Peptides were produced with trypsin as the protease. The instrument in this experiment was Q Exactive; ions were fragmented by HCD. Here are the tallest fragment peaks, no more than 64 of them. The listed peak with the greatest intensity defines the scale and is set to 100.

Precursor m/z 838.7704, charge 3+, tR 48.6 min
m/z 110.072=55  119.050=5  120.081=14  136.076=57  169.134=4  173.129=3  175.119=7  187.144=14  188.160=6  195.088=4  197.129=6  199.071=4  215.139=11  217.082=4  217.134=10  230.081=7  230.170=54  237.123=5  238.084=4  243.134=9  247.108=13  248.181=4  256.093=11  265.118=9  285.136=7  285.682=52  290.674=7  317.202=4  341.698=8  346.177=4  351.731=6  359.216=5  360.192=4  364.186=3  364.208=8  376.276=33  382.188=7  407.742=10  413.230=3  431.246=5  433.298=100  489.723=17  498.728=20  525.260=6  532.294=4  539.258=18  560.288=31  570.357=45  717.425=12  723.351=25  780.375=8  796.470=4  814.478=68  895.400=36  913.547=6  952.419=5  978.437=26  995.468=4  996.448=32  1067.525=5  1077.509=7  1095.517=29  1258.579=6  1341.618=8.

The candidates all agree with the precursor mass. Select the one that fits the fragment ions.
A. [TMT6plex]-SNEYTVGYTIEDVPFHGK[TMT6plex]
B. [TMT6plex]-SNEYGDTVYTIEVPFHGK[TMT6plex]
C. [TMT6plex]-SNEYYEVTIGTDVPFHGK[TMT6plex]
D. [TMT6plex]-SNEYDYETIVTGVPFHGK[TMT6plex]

[TMT6plex]-SNEYGDTVYTIEVPFHGK[TMT6plex], listed as B. b and y ions that find a matching peak: 13 for A, 18 for B, 13 for C and 13 for D.

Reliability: 99%
Fragment assignments: 376.276 -> y(1), 433.298 -> y(2), 570.357 -> y(3), 285.682 -> y(3)(2+), 717.425 -> y(4), 359.216 -> y(4)(2+), 814.478 -> y(5), 407.742 -> y(5)(2+), 913.547 -> y(6), 317.202 -> b(1), 431.246 -> b(2), 560.288 -> b(3), 723.351 -> b(4), 780.375 -> b(5), 895.400 -> b(6), 996.448 -> b(7), 1095.517 -> b(8), 1258.579 -> b(9), 413.230 -> b(2)-18, 978.437 -> b(7)-18, 1077.509 -> b(8)-18, 1341.618 -> b(10)-18, 532.294 -> a(3), 1067.525 -> a(8), 169.134 -> internal-VP-28, 187.144 -> internal-TI-28, 195.088 -> internal-HG, 197.129 -> internal-VP, 199.071 -> internal-DT-18, 215.139 -> internal-TI, 217.082 -> internal-DT, 237.123 -> internal-YT-28, 243.134 -> internal-IE, 247.108 -> internal-YT-18, 265.118 -> internal-YT, 285.136 -> internal-FH, 346.177 -> internal-TVY-18, 364.186 -> internal-TVY, 382.188 -> internal-PFH, 110.072 -> imm H, 120.081 -> imm F, 136.076 -> imm Y, 230.170 -> intact tag